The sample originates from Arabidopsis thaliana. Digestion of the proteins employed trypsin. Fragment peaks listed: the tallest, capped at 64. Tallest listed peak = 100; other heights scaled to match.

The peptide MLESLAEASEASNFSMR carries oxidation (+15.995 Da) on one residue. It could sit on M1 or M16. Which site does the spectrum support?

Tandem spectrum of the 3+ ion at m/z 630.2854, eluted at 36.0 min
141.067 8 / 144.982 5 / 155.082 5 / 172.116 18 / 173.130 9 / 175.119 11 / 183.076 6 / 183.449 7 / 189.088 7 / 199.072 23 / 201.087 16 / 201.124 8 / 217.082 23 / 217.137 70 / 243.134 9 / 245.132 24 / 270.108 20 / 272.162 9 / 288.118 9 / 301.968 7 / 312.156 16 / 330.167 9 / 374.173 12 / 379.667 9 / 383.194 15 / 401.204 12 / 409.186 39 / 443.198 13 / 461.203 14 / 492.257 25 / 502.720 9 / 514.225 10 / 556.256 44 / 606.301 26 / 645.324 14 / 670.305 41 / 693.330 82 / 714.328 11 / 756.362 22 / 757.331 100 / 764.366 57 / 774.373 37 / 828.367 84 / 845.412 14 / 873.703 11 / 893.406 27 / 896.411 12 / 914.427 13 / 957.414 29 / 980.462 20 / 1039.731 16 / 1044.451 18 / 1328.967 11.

The position is M16, as in MLESLAEASEASNFSM[Oxidation]R. The ion evidence from y4 at 556.256, y6 at 757.331 and y7 at 828.367 matches a modified M16 and not a modification on M1.

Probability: 99%
Assigned peaks:
int. SL-CO: 173.130
y1: 175.119
int. AE-H2O: 183.076
int. ES-CO: 189.088
int. ES-H2O: 199.072
int. AE: 201.087
int. SL: 201.124
int. ES: 217.082
a2: 217.137
int. LE: 243.134
b2: 245.132
int. EAS-H2O: 270.108
int. SLA: 272.162
int. EAS: 288.118
int. LES-H2O: 312.156
int. LES: 330.167
b3: 374.173
int. ESLA: 401.204
y3: 409.186
b4-H2O: 443.198
b4: 461.203
y4-CH4SO: 492.257
y4: 556.256
y5-CH4SO: 606.301
b6: 645.324
y5: 670.305
y6-CH4SO: 693.330
b7-H2O: 756.362
y6: 757.331
y7-CH4SO: 764.366
b7: 774.373
y7: 828.367
b8: 845.412
b9-H2O: 914.427
y8: 957.414
y9: 1044.451